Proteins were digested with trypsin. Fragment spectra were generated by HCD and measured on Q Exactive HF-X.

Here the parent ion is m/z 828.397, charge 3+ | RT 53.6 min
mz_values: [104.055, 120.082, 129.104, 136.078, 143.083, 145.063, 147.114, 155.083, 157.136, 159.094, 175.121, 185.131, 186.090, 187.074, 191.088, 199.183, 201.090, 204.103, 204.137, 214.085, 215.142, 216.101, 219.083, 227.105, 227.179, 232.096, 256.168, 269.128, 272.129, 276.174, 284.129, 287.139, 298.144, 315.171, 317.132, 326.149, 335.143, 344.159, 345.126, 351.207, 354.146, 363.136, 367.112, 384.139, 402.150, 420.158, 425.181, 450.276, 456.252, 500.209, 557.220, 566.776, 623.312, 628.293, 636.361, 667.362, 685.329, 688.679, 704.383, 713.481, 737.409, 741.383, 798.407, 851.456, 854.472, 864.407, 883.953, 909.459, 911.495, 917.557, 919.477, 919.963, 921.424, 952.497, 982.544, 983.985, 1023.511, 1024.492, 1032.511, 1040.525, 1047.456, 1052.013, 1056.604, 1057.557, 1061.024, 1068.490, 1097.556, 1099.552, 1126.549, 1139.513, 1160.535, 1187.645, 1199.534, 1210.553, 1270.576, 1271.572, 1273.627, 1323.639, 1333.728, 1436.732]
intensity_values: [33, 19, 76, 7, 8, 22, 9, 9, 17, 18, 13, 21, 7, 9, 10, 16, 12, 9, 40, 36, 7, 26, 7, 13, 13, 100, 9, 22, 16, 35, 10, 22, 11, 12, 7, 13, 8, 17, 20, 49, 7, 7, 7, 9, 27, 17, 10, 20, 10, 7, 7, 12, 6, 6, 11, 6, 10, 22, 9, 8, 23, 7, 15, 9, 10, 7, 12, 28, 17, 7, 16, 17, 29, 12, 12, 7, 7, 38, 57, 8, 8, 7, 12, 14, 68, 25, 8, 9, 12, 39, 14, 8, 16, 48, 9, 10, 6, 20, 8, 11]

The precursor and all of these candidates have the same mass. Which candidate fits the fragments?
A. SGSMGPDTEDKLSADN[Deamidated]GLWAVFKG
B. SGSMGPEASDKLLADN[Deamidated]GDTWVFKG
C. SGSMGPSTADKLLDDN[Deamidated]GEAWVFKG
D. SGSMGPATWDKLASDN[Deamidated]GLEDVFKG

SGSMGPEASDKLLADN[Deamidated]GDTWVFKG, option B. For the b and y ions, the match counts are 11 for A, 22 for B, 14 for C and 11 for D.

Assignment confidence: 99%
Assigned peaks: 204.137 y2+, 351.207 y3+, 450.276 y4+, 636.361 y5+, 737.409 y6+, 909.459 y8+, 1024.492 y9+, 1139.513 y10+, 1210.553 y11+, 1323.639 y12+, 1436.732 y13+, 883.953 y16++, 983.985 y18++, 1032.511 y19++, 1061.024 y20++, 1126.549 y21++, 145.063 b2+, 232.096 b3+, 363.136 b4+, 420.158 b5+, 1047.456 b11+, 1160.535 b12+, 1273.627 b13+, 1023.511 y19-H2O++, 1052.013 y20-H2O++, 214.085 b3-H2O+, 345.126 b4-H2O+, 402.150 b5-H2O+, 204.103 a3+, 335.143 a4+, 155.083 int(GP), 157.136 int(LA-CO), 185.131 int(LA), 187.074 int(AD), 191.088 int(SM-CO), 199.183 int(LL-CO), 201.090 int(EA), 219.083 int(SM), 227.105 int(PE), 227.179 int(LL), 276.174 int(FK), 284.129 int(GPE), 298.144 int(PEA), 500.209 int(PEASD), 104.055 Imm-M, 120.082 Imm-F, 159.094 Imm-W